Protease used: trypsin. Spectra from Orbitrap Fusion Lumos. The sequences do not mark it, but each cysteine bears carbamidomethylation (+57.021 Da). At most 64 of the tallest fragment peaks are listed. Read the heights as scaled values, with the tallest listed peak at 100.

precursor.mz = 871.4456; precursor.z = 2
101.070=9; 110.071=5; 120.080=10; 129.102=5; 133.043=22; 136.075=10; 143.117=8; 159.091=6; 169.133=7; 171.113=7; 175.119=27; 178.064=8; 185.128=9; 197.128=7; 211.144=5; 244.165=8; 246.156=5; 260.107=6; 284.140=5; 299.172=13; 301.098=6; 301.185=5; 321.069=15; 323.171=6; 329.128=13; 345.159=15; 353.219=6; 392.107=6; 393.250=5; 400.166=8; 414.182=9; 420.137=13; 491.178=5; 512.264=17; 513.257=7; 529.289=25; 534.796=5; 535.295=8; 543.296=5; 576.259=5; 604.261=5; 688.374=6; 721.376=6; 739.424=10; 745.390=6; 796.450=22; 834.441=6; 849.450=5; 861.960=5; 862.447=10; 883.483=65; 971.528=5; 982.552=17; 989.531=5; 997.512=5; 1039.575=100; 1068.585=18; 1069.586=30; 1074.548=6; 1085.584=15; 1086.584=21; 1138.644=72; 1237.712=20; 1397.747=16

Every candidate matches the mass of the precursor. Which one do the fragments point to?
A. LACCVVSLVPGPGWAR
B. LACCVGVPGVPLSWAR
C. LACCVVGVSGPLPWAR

C (LACCVVGVSGPLPWAR).

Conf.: 0.99
Peaks accounted for:
mz,ion
1039.58,y10
1138.64,y11
883.48,y8
175.12,y1
529.29,y4
796.45,y7
133.04,imm. C(cam)
1237.71,y12
982.55,y9
512.26,y4-NH3
1397.75,y13
345.16,b3
321.07,int CC
420.14,int CCV
739.42,y6
862.45,precursor-H2O²⁺
185.13,b2
392.11,int ACC
159.09,imm. W
260.11,int CV
604.26,b5
284.14,int PW
211.14,int PL
246.16,y2
491.18,int ACCV